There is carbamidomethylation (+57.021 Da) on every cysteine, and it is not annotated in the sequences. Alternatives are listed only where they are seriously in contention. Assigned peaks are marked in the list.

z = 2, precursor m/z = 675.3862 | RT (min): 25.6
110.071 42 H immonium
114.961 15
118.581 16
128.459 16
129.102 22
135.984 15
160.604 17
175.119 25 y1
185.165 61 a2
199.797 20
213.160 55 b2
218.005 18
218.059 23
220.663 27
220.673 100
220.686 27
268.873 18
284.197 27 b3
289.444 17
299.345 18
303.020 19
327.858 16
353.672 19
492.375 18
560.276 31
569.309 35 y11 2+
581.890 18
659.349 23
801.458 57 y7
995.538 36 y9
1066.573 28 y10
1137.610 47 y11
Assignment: IVAAGHSQLVAQR
Estimated probability: 0.90
Not ruled out: none found
Monoisotopic mass: 1348.7575 Da
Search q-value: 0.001
Measured neutral mass: 1348.758 Da
Order taken from the database: I1-V2, G5-H6, S7-Q12

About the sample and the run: Peptides were produced with trypsin as the protease. Fragmentation by HCD; spectra measured on Q Exactive.